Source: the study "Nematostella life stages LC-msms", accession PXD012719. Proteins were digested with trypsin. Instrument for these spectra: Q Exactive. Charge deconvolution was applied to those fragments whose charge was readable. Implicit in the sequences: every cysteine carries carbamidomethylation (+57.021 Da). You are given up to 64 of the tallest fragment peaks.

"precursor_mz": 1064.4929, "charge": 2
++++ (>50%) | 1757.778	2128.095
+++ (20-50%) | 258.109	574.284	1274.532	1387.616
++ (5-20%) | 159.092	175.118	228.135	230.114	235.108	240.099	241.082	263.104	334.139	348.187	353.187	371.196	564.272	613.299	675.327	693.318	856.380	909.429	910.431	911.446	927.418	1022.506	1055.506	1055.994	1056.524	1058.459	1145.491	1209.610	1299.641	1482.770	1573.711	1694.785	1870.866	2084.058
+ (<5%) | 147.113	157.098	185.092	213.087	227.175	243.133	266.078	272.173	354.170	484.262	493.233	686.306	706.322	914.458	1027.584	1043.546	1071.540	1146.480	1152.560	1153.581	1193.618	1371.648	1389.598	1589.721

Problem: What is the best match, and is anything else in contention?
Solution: QEIPSWLESMAYEASSGSR
How sure: 90%
Not ruled out: nothing close

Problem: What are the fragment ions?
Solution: 175.118 (y1), 493.233 (y5), 564.272 (y6), 693.318 (y7), 856.380 (y8), 927.418 (y9), 1058.459 (y10), 1145.491 (y11), 1274.532 (y12), 1387.616 (y13), 1573.711 (y14), 1757.778 (y16), 1870.866 (y17), 258.109 (b2), 371.196 (b3), 240.099 (b2-H2O), 241.082 (b2-NH3), 354.170 (b3-NH3), 230.114 (a2), 157.098 (PS-CO internal), 185.092 (PS internal), 235.108 (AY internal), 243.133 (EI internal), 613.299 (PSWLE internal), 159.092 (imm(W))

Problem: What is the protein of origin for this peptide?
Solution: RNA helicase (NEMVEDRAFT_v1g235676, A7SM49), residues 573 to 591.

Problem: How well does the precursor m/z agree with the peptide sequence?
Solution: The m/z calculates to 1064.4862, so the error is +6.3 ppm.

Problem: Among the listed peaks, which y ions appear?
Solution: y1, y5, y6, y7, y8, y9, y10, y11, y12, y13, y14, y16 and y17.